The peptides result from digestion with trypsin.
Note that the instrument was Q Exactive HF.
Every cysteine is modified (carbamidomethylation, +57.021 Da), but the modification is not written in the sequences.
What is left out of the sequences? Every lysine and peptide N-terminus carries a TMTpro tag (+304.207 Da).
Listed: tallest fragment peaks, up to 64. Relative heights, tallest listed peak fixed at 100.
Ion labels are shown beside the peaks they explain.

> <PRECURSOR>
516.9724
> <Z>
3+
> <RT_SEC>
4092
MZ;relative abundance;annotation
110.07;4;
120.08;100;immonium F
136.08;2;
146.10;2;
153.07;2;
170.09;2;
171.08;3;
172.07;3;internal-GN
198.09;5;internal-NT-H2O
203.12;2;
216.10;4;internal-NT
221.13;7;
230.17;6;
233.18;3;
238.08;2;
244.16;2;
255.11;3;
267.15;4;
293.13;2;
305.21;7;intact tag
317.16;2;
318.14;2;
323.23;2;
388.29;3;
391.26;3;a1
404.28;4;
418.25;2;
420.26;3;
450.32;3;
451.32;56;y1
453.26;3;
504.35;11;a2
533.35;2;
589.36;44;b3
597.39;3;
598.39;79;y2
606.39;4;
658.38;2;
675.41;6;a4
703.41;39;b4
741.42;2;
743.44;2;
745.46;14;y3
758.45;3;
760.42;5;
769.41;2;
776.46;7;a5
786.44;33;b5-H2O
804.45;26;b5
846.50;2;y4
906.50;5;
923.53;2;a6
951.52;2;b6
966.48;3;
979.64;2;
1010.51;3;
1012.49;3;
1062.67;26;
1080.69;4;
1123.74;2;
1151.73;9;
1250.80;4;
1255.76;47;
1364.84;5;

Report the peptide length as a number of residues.
The peptide is 8 residues long.

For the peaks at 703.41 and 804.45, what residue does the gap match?
That is a gap of 101.04, so it matches threonine (T) (residue mass 101.05).

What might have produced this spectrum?
  NIGNTFFK (0.98)

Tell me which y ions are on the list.
y1, y2, y3 and y4.

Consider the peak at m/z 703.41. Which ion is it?
The m/z 703.41 peak is b4, meaning the first 4 residues (NIGN), charge 1+.

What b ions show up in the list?
b3, b4, b5 and b6.